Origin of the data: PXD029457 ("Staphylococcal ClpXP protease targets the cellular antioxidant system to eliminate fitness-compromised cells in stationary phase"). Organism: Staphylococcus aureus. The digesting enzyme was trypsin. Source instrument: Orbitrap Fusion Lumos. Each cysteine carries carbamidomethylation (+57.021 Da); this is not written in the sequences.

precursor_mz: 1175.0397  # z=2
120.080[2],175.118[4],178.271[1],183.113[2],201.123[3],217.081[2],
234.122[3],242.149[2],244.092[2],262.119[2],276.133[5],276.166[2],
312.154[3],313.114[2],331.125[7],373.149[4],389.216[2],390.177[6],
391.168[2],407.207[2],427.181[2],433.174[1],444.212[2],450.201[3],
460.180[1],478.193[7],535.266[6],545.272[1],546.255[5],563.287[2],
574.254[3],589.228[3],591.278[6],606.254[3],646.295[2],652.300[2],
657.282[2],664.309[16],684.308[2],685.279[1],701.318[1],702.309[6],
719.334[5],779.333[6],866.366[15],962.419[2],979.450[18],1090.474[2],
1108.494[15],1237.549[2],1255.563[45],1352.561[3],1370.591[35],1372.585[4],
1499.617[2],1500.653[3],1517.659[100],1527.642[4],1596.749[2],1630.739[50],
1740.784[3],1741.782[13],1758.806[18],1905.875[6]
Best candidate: ISENFQIFDFELSDEQMTR
Match probability: 99%
Other contenders: nothing close
Molecular formula: C103H153N25O36S
Calculated monoisotopic mass: 2348.0631 Da
Mass error: +0.8 ppm
Share of listed intensity explained: 90%
Bonds covered: 16 of 18
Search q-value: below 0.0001
Precursor neutral mass: 2348.065 Da
Order taken from the database: I1-S2, E3-N4
Peaks accounted for:
immonium F: 120.080
y(1): 175.118
b(2)-18: 183.113
b(2): 201.123
int. SE: 217.081
int. NF-28: 234.122
int. QI: 242.149
int. EN: 244.092
int. NF: 262.119
int. FQ: 276.133
y(2): 276.166
b(3)-18: 312.154
int. SEN-18: 313.114
int. SEN: 331.125
int. FQI: 389.216
y(3)-17: 390.177
y(3): 407.207
b(4)-17: 427.181
b(4): 444.212
int. SENF: 478.193
y(4): 535.266
a(5): 563.287
b(5)-17: 574.254
b(5): 591.278
y(5)-18: 646.295
y(5): 664.309
b(6)-18: 701.318
b(6)-17: 702.309
b(6): 719.334
y(6): 779.333
y(7): 866.366
y(8)-17: 962.419
y(8): 979.450
y(9)-18: 1090.474
y(9): 1108.494
y(10)-18: 1237.549
y(10): 1255.563
y(11): 1370.591
y(12): 1517.659
y(13): 1630.739
y(14)-18: 1740.784
y(14)-17: 1741.782
y(14): 1758.806
y(15): 1905.875